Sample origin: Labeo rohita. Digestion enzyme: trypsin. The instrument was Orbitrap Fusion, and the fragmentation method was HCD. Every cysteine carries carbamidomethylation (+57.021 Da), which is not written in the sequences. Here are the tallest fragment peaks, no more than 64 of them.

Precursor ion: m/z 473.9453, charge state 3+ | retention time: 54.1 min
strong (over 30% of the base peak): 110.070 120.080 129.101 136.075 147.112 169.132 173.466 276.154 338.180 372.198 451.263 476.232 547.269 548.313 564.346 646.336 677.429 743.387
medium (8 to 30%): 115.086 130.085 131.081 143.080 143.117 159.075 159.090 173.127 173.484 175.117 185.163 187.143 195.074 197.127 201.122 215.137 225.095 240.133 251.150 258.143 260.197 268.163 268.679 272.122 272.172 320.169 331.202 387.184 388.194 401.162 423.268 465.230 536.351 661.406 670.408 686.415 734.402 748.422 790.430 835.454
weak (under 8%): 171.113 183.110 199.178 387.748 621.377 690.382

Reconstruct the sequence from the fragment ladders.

The neutral mass calculated from the precursor m/z 473.9453 and charge 3+ is 1418.814 Da.

y fragments, read from the C-terminus, starting with one water and one proton (19.018):
y1 147.112: +128.094 = K
y2 276.154: +129.042 = E
y4 476.232: +200.078 = a gap that fits A + E (order open)
y5 547.269: +71.037 = A
y6 646.336: +99.067 = V
y7 743.387: +97.051 = P
Whole peptide (MH+) minus the last y ion: 676.43 = a stretch that the mass alone does not identify

The b series goes from the N-terminus, and its starting value is a proton (1.007):
b2 201.122: +200.115 = a gap that fits L/I + S, or T + V (order open)
b3 338.180: +137.058 = H
b4 451.263: +113.083 = L/I
b5 564.346: +113.083 = L/I
b6 677.429: +113.083 = L/I

These steps get as far as [200.115 Da]HLLLPVA[200.078 Da]EK, leaving the gaps open. Read L as L or I.

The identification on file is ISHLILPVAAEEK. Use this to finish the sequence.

IS accounts for the 200.115 gap (calc. 200.116).
AE accounts for the 200.078 gap (calc. 200.080).
Whole peptide: calculated 1418.813 Da, measured 1418.814.

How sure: very strong, 99%
Assigned peaks:
547.269,y5
451.263,b4
564.346,b5
129.101,y1-H2O
338.180,b3
743.387,y7
169.132,internal PV-CO
677.429,b6
147.112,y1
372.198,y7^2+
110.070,imm H
476.232,y4
276.154,y2
646.336,y6
258.143,y2-H2O
387.184,y3-H2O
197.127,internal PV
130.085,y1-NH3
143.080,internal AA
320.169,b3-H2O
173.127,a2
143.117,internal VA-CO
536.351,a5
423.268,a4
272.122,internal AAE
115.086,internal AA-CO
201.122,b2
268.163,internal PVA
401.162,internal AAEE
251.150,internal HL
225.095,internal SH
183.110,b2-H2O
387.748,b7^2+
171.113,internal VA